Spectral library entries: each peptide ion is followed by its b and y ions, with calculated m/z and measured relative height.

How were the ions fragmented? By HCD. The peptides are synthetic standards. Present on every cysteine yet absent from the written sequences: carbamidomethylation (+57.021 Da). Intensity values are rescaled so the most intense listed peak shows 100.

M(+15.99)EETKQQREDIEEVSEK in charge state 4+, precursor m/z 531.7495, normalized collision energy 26
147.113	20	y1
182.097	1	y3²⁺
231.632	13	y4²⁺
276.155	9	y2
277.085	15	b2
296.153	6	y5²⁺
360.674	6	y6²⁺
363.187	86	y3
406.128	9	b3
417.216	2	y7²⁺
431.191	64	b10³⁺
462.256	77	y4
468.886	12	b11³⁺
497.242	5	y12³⁺
507.176	5	b4
511.900	52	b12³⁺
524.248	6	b8²⁺
539.941	4	y13³⁺
554.914	18	b13³⁺
573.623	25	y14³⁺
591.298	100	y5
616.638	47	y15³⁺
617.302	18	y10²⁺
635.271	2	b5
646.283	49	b10²⁺
659.652	44	y16³⁺
681.331	13	y11²⁺
702.825	50	b11²⁺
720.341	41	y6
745.360	17	y12²⁺
767.346	45	b12²⁺
831.867	40	b13²⁺
833.425	10	y7
881.402	4	b14²⁺

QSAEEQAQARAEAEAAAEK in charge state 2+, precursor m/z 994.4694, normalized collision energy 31
147.113	48	y1
216.098	20	b2
276.155	69	y2
287.135	19	b3
347.193	100	y3
416.178	23	b4
418.230	73	y4
489.267	77	y5
545.220	16	b5
618.309	25	y6
650.300	6	b12²⁺
673.279	7	b6
685.818	7	b13²⁺
689.346	30	y7
722.363	26	y14²⁺
744.316	5	b7
750.340	30	b14²⁺
785.858	38	b15²⁺
786.884	30	y15²⁺
818.389	5	y8
821.377	29	b16²⁺
851.406	18	y16²⁺
856.895	18	b17²⁺
872.374	5	b8
886.924	35	y17²⁺
889.426	8	y9
921.417	35	b18²⁺
930.440	37	y18²⁺
1045.527	17	y10
1099.513	21	b10
1116.564	25	y11
1170.550	7	b11
1244.623	22	y12
1299.592	38	b12
1315.660	28	y13
1370.630	19	b13
1443.719	26	y14
1499.672	32	b14
1570.709	21	b15
1572.761	9	y15
1641.746	23	b16
1712.783	25	b17

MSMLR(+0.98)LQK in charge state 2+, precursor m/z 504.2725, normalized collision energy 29
147.113	21	y1
219.080	58	b2
275.171	14	y2
329.716	1	y5²⁺
350.120	17	b3
388.255	52	y3
395.236	8	y6²⁺
438.752	3	y7²⁺
463.204	7	b4
545.341	26	y4
620.289	1	b5
658.425	46	y5
789.465	63	y6
861.432	1	b7
876.497	100	y7

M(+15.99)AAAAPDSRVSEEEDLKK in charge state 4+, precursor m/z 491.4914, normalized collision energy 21
147.113	2	y1
194.650	3	y3²⁺
219.080	24	b2
252.163	2	y4²⁺
290.117	12	b3
316.684	4	y5²⁺
361.154	7	b4
381.206	3	y6²⁺
388.292	2	y3
432.191	16	b5
440.565	100	y11³⁺
503.319	4	y4
511.258	75	y13³⁺
534.937	29	y14³⁺
558.616	26	y15³⁺
582.295	40	y16³⁺
601.777	3	b12²⁺
605.974	8	y17³⁺
632.361	2	y5
644.271	11	b7
660.344	3	y11²⁺
666.298	3	b13²⁺
717.857	4	y12²⁺
766.384	26	y13²⁺
801.902	5	y14²⁺
837.421	3	y15²⁺